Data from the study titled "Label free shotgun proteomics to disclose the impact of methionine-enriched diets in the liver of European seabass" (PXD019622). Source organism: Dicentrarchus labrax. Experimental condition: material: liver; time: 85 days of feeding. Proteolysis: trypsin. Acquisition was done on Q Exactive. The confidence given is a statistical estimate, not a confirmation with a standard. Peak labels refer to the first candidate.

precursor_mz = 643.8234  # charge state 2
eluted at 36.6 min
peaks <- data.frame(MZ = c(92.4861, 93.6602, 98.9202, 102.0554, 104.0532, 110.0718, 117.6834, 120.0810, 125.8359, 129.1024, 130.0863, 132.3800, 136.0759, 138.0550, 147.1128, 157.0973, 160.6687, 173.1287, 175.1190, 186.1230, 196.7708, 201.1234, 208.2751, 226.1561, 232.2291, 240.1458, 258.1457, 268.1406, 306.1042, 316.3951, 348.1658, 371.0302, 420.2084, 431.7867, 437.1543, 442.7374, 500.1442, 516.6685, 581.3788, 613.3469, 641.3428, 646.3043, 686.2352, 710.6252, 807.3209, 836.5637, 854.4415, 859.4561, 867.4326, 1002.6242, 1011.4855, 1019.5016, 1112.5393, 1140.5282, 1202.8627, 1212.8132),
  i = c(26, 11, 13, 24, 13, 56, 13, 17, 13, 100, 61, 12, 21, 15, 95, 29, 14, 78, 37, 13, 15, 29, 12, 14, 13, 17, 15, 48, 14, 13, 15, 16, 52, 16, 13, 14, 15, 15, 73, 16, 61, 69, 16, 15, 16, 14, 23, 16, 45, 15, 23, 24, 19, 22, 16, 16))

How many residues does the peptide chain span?
11 residues.

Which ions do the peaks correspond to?
147.1128 [y1 +K] | 420.2084 [y4 +SGE] | 646.3043 [y6 +PE] | 1019.5016 [y9 +PLY] | 268.1406 [b2 +(pyro)-QR] | 641.3428 [b5 +PLY] | 867.4326 [b7 +PE] | 1011.4855 [b9 +SG] | 1140.5282 [b10 +E] | 129.1024 [y1-H2O] | 130.0863 [y1-NH3] | 258.1457 [y2-H2O] | 348.1658 [b3-NH3] | 240.1458 [a2] | 613.3469 [a5] | 1112.5393 [a10] | 102.0554 [imm. E] | 136.0759 [imm. Y]

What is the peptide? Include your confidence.
(pyro)-QRPLYPESGEK
Conf.: almost certain

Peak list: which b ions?
b2, b5, b7, b9 and b10.

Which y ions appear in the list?
y1, y4, y6 and y9.

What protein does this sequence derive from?
Cell division control protein 42 homolog (cdc42l, A0A8P4GJE0), residues 134 to 144.